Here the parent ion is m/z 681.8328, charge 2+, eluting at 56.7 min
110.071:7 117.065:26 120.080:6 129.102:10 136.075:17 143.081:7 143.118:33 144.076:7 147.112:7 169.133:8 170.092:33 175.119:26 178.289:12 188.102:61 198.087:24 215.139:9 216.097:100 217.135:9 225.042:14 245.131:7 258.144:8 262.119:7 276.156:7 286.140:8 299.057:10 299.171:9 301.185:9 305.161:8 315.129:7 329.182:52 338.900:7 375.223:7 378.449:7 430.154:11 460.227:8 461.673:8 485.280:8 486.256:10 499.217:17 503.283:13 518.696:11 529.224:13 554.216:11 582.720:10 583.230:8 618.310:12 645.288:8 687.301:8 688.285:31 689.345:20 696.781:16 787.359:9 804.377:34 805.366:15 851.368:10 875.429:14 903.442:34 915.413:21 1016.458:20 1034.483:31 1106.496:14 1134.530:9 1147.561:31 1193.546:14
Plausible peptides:
- [+57.0215]-SALMVDADQVEK - 0.70
- anything else - 0.30
Fragment assignments:
ion	m/z
b2	216.097
a2	188.102
b3	329.182
y7	804.377
y8	903.442
y10	1147.561
y9	1034.483
a1	117.065
b2-H2O	198.087
y6	689.345
y4	503.283
y5	618.310
int. DADQ	430.154
y4-NH3	486.256
y1-H2O	129.102
int. LM-CO	217.135
a3	301.185
y2-H2O	258.144
b4	460.227
int. VDA	286.140
int. ADQ	315.129
y3	375.223
y2	276.156
y1	147.112
int. LM	245.131

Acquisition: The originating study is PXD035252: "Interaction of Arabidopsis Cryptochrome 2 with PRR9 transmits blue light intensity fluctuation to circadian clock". The sample was sourced from Arabidopsis thaliana. Digestion: trypsin. Instrument: Orbitrap Fusion Lumos; fragmentation: HCD.